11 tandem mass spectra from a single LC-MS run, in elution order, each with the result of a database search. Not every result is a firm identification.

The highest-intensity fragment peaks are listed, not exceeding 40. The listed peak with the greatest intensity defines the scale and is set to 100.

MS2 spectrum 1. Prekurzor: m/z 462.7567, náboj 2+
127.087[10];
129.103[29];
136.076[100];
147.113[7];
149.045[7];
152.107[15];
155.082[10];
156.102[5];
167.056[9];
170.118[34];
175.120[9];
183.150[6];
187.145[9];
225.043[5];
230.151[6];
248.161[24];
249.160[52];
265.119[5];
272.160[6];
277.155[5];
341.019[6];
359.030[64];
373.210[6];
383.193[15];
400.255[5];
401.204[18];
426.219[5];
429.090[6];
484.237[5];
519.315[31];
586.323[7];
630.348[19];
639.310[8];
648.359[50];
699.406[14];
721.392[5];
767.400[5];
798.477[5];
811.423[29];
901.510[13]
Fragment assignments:
147.113 → y1
248.161 → y2
519.315 → y4
648.359 → y5
811.423 → y6
277.155 → b2
129.103 → y1-H2O
230.151 → y2-H2O
630.348 → y5-H2O
249.160 → a2
272.160 → GK(+86.04) internal
373.210 → GK(+86.04)T internal
383.193 → EGK(+86.04)-H2O internal
401.204 → EGK(+86.04) internal
136.076 → Y immonium
Rank 1: LYEGK(+86.04)TK
ID confidence: probable, 90%
Calculated mass: 923.4964 Da

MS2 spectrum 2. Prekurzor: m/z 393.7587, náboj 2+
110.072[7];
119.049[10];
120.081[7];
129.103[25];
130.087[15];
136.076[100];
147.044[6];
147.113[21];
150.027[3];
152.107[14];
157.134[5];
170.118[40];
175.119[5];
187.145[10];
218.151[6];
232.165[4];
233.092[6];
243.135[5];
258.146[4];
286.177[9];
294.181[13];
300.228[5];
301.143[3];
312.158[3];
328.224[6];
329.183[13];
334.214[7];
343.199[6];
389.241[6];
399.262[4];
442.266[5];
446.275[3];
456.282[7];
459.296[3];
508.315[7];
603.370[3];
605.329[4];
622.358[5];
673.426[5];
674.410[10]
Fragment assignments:
147.113 → y1
459.296 → y4
673.426 → y6
328.224 → b3
129.103 → y1-H2O
130.087 → y1-NH3
258.146 → y2-NH3
329.183 → y3-NH3
442.266 → y4-NH3
187.145 → a2
300.228 → a3
399.262 → TIIA internal
Rank 1: LTIIAQK
ID confidence: uncertain, 60%
Other candidates: something else (uncertain, 40%)

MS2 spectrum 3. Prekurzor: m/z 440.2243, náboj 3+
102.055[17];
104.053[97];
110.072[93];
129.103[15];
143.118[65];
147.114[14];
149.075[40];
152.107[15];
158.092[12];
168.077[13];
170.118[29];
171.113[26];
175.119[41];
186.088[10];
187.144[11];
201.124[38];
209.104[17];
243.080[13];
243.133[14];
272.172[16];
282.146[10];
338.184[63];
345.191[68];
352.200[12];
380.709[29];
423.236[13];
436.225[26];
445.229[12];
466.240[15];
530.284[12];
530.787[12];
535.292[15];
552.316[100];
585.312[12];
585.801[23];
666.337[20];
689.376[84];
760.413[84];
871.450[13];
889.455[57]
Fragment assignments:
175.119 → y1
338.184 → y2
552.316 → y3
689.376 → y4
345.191 → y4(2+)
760.413 → y5
380.709 → y5(2+)
889.455 → y6
445.229 → y6(2+)
530.284 → y8(2+)
158.092 → y1-NH3
535.292 → y3-NH3
871.450 → y6-H2O
436.225 → y6-H2O(2+)
585.312 → y9-H2O(2+)
585.801 → y9-NH3(2+)
243.080 → b2-NH3
143.118 → GL-CO internal
171.113 → GL internal
186.088 → QG internal
209.104 → AH internal
243.133 → LE internal
352.200 → HK(+86.04) internal
423.236 → AHK(+86.04) internal
102.055 → E immonium
104.053 → M immonium
110.072 → H immonium
530.787 → y8(2+) 13C
Rank 1: MQGLEAHK(+86.04)YR
ID confidence: probable, 90%
Calculated mass: 1317.6500 Da

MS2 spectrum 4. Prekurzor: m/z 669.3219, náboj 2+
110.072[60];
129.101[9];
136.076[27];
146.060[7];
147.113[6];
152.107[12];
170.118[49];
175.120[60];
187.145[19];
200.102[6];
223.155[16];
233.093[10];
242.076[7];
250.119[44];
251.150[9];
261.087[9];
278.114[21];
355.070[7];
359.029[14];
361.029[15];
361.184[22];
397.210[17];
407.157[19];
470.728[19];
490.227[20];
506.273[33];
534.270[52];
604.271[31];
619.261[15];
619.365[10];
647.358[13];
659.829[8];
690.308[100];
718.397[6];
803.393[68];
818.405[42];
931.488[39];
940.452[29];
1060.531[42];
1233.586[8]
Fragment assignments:
175.120 → y1
361.184 → y3
490.227 → y4
604.271 → y5
818.405 → y6
931.488 → y7
1060.531 → y8
278.114 → b2
407.157 → b3
261.087 → b2-NH3
250.119 → a2
136.076 → Y immonium
Rank 1: NYEIK(+86.04)NEADR
ID confidence: probable, 90%
Calculated mass: 1336.6259 Da

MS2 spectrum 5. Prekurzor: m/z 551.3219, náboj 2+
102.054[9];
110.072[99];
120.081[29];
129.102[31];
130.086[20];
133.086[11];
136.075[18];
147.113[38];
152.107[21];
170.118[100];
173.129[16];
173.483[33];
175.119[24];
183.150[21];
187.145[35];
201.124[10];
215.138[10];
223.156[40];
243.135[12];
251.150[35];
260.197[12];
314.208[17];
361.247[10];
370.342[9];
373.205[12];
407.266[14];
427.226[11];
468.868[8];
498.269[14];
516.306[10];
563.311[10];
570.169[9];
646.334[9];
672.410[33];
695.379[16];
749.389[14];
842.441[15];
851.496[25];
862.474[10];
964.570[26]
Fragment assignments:
147.113 → y1
260.197 → y2
407.266 → y3
851.496 → y6
964.570 → y7
251.150 → b2
695.379 → b5
842.441 → b6
129.102 → y1-H2O
130.086 → y1-NH3
223.156 → a2
215.138 → LE-CO internal
243.135 → LE internal
102.054 → E immonium
110.072 → H immonium
120.081 → F immonium
Rank 1: HLETK(+86.04)FLK
ID confidence: probable, 90%
Calculated mass: 1100.6230 Da

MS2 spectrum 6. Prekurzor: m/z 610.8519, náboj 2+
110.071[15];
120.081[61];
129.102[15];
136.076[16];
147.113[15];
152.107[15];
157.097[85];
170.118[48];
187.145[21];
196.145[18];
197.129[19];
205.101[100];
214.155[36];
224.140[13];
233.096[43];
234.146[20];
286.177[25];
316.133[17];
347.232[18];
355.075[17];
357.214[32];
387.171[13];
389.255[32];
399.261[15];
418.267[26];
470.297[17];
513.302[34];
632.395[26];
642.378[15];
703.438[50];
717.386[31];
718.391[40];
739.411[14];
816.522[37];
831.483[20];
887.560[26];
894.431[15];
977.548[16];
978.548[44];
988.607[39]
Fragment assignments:
147.113 → y1
234.146 → y2
347.232 → y3
418.267 → y4
632.395 → y5
703.438 → y6
816.522 → y7
887.560 → y8
988.607 → y9
233.096 → b2
129.102 → y1-H2O
316.133 → b3-H2O
387.171 → b4-H2O
205.101 → a2
286.177 → TAL internal
357.214 → AK(+86.04)A internal
399.261 → LAK(+86.04) internal
470.297 → ALAK(+86.04) internal
Rank 1: TMTALAK(+86.04)AISK
ID confidence: probable, 90%
Calculated mass: 1219.6846 Da

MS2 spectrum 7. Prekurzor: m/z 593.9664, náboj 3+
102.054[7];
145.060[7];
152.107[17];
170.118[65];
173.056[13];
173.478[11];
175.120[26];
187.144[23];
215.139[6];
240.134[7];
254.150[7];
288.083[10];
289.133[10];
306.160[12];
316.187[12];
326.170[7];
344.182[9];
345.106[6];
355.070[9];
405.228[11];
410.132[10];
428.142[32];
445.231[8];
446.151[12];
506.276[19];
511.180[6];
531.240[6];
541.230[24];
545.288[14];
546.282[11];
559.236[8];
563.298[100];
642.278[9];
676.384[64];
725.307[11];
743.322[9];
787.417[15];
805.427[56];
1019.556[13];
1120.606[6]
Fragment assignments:
175.120 → y1
306.160 → y2
405.228 → y3
506.276 → y4
563.298 → y5
676.384 → y6
805.427 → y7
1019.556 → y8
1120.606 → y9
173.056 → b2
288.083 → b3
345.106 → b4
446.151 → b5
559.236 → b6
289.133 → y2-NH3
545.288 → y5-H2O
787.417 → y7-H2O
428.142 → b5-H2O
541.230 → b6-H2O
642.278 → b7-H2O
743.322 → b8-H2O
145.060 → a2
531.240 → a6
187.144 → TI-CO internal
215.139 → TI internal
316.187 → TK(+86.04) internal
326.170 → K(+86.04)E-H2O internal
344.182 → K(+86.04)E internal
445.231 → TK(+86.04)E internal
102.054 → E immonium
Rank 1: DGDGTITTK(+86.04)ELGTVMR
ID confidence: probable, 90%
Calculated mass: 1778.8720 Da

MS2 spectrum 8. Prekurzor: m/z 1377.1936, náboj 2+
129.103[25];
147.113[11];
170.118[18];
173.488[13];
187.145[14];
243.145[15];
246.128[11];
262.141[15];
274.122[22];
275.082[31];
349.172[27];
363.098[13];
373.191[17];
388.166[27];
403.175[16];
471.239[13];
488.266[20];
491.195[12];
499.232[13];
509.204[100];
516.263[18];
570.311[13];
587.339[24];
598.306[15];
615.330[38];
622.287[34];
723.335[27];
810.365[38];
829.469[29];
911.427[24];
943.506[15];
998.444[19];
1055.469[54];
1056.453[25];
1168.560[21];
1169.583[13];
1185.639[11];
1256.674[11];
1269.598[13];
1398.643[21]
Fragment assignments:
147.113 → y1
262.141 → y2
349.172 → y3
509.204 → y4
622.287 → y5
723.335 → y6
810.365 → y7
911.427 → y8
998.444 → y9
1055.469 → y10
1168.560 → y11
1269.598 → y12
1398.643 → y13
243.145 → b2
403.175 → b3
516.263 → b4
615.330 → b5
829.469 → b6
943.506 → b7
1185.639 → b9
1256.674 → b10
129.103 → y1-H2O
491.195 → y4-H2O
499.232 → b4-NH3
598.306 → b5-NH3
488.266 → a4
246.128 → C(+57.02)L-CO internal
274.122 → C(+57.02)L internal
275.082 → NC(+57.02) internal
363.098 → C(+57.02)SD internal
373.191 → C(+57.02)LV internal
388.166 → NC(+57.02)L internal
Rank 1: KNC(+57.02)LVK(+86.04)NLEAVETLGSTSTIC(+57.02)SDK
ID confidence: probable, 90%
Calculated mass: 2752.3623 Da

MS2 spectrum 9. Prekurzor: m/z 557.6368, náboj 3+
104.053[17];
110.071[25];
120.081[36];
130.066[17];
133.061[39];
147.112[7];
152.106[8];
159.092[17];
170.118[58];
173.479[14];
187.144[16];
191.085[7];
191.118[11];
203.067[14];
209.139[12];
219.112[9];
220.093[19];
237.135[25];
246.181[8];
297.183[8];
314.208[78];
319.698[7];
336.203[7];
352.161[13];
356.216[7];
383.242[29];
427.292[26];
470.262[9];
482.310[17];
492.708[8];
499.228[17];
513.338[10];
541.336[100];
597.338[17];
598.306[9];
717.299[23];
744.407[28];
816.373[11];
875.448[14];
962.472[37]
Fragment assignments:
147.112 → y1
246.181 → y2
383.242 → y3
482.310 → y4
597.338 → y5
744.407 → y6
875.448 → y7
962.472 → y8
314.208 → b2
427.292 → b3
541.336 → b4
319.698 → b5(2+)
297.183 → b2-NH3
513.338 → a4
209.139 → VH-CO internal
237.135 → VH internal
336.203 → VHV internal
352.161 → DVH internal
104.053 → M immonium
110.071 → H immonium
120.081 → F immonium
Rank 1: VK(+86.04)INPASMFDVHVK
ID confidence: favoured, 80%
Other candidates: something else (outside chance, 20%)

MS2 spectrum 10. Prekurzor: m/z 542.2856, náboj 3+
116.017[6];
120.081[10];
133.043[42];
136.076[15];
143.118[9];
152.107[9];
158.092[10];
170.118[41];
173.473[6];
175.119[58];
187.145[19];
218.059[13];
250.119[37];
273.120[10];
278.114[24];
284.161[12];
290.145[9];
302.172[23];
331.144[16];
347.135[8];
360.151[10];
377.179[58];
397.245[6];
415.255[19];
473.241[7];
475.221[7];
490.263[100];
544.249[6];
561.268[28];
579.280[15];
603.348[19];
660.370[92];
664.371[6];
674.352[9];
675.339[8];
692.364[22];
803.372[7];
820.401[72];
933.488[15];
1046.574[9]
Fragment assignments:
175.119 → y1
290.145 → y2
377.179 → y3
490.263 → y4
603.348 → y5
660.370 → y6
820.401 → y7
933.488 → y8
1046.574 → y9
278.114 → b2
579.280 → b4
692.364 → b5
158.092 → y1-NH3
273.120 → y2-NH3
360.151 → y3-NH3
473.241 → y4-NH3
803.372 → y7-NH3
347.135 → b3-H2O
561.268 → b4-H2O
674.352 → b5-H2O
675.339 → b5-NH3
250.119 → a2
664.371 → a5
218.059 → C(+57.02)G internal
284.161 → SK(+86.04)-H2O internal
302.172 → SK(+86.04) internal
331.144 → LC(+57.02)G internal
397.245 → SK(+86.04)L-H2O internal
415.255 → SK(+86.04)L internal
133.043 → C(cam) immonium
136.076 → Y immonium
Rank 1: NYSK(+86.04)LLC(+57.02)GLLSDR
ID confidence: probable, 90%
Calculated mass: 1623.8290 Da

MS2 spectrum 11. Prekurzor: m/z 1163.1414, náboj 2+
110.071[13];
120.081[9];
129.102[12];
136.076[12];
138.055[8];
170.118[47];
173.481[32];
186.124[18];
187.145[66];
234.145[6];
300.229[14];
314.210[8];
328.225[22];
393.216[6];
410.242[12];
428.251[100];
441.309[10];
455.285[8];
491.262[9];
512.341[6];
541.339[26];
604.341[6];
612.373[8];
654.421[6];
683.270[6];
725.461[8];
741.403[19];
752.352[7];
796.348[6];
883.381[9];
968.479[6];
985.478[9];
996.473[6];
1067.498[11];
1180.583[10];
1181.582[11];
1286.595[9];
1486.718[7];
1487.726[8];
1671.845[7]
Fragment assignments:
234.145 → y2
491.262 → y4
604.341 → y5
741.403 → y6
985.478 → y8
1286.595 → y11
1486.718 → y13
428.251 → b3
541.339 → b4
654.421 → b5
725.461 → b6
129.102 → y1-H2O
410.242 → b3-H2O
186.124 → a2
300.229 → K(+86.04)L-CO internal
314.210 → VK(+86.04) internal
328.225 → K(+86.04)L internal
441.309 → K(+86.04)LI internal
110.071 → H immonium
1487.726 → y13 13C
Rank 1: NVK(+86.04)LIALSIDSVEDHLAWSK as its M+1 isotope
ID confidence: probable, 90%
Calculated mass: 2323.2424 Da

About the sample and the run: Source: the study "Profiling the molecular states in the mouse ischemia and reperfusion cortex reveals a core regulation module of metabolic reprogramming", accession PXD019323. Sample source (organism): Mus musculus. Brain tissue lysed in 8 M urea, reduced, alkylated, trypsin digested; lactylpeptides enriched with pan anti-lactyllysine antibody beads; nanoLC (EASY-nLC 1000, 15 cm C18) on Q Exactive Plus, DDA top 12. enzyme=trypsin. Run on Q Exactive Plus, fragmented with HCD.